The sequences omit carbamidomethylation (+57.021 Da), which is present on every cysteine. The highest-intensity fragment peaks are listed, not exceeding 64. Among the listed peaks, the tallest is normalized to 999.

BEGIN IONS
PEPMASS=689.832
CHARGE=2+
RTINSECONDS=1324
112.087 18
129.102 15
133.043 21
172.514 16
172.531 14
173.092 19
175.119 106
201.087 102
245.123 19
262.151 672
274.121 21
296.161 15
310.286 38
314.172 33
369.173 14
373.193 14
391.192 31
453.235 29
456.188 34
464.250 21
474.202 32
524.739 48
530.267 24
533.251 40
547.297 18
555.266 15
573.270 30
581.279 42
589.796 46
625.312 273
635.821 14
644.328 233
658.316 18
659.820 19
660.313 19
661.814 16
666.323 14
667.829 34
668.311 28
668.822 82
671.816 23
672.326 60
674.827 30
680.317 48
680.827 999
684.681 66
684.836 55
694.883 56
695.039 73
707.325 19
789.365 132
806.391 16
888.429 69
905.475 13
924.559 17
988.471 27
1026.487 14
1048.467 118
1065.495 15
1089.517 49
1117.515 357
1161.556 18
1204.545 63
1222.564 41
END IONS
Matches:
1) EAICVVCRESR	0.99
PTMs: only the fixed ones
Share of listed intensity explained: 77%
Backbone bonds with an ion: 10 of 10
Measured neutral mass: 1377.649 Da
Order not fixed by the main ion series: none
Peak labels:
* 112.087 = imm(R-NH3)
* 133.043 = imm(C(cam))
* 173.092 = a2
* 175.119 = y1
* 201.087 = b2
* 245.123 = y2-NH3
* 262.151 = y2
* 274.121 = int. IC
* 296.161 = b3-H2O
* 314.172 = b3
* 373.193 = int. ICV
* 391.192 = y3
* 453.235 = y7++
* 456.188 = b4-H2O
* 474.202 = b4
* 524.739 = y8-NH3++
* 530.267 = y4-NH3
* 533.251 = y8++
* 547.297 = y4
* 555.266 = b5-H2O
* 573.270 = b5
* 581.279 = y9-NH3++
* 589.796 = y9++
* 625.312 = y10++
* 680.827 = parent-H2O++
* 707.325 = y5
* 789.365 = y6-NH3
* 806.391 = y6
* 888.429 = y7-NH3
* 988.471 = b8
* 1048.467 = y8-NH3
* 1065.495 = y8
* 1089.517 = a9
* 1117.515 = b9
* 1161.556 = y9-NH3
* 1204.545 = b10

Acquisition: Experimental condition: run type: standard. Peptides were fragmented with HCD. No biological sample was used; the peptides were synthesised.